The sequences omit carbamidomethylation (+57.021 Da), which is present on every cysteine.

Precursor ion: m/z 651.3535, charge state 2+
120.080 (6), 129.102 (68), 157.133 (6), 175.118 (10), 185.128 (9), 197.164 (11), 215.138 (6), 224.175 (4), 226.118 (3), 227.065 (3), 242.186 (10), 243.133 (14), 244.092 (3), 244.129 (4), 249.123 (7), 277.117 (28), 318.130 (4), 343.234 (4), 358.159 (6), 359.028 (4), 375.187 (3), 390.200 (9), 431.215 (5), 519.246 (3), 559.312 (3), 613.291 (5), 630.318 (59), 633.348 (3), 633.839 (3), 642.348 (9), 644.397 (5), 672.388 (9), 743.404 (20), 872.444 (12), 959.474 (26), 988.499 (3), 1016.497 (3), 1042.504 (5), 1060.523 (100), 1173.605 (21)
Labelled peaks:
175.118,y1 +R
630.318,y5
743.404,y6 +I
872.444,y7 +E
959.474,y8 +S
1060.523,y9 +T
1173.605,y10 +I
242.186,b2 +KI
343.234,b3 +T
559.312,b5 +SE
672.388,b6 +I
613.291,y5-NH3
1042.504,y9-H2O
224.175,b2-H2O
644.397,a6
642.348,precursor-H2O++
215.138,int. IT
226.118,int. PQ
243.133,int. EI
318.130,int. TSE
431.215,int. ITSE
Possible identities:
  KITSEIPQTER (prob. 99%)
Modifications: none
Formula: C55H96N16O20
Theoretical neutral mass: 1300.6987 Da
Precursor error: -4.8 ppm
Intensity explained: 65%
Bond coverage: 7 of 10
Measured neutral mass: 1300.692 Da
Order not fixed by the main ion series: P7-E10

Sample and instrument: Species: Homo sapiens. These are HCD spectra.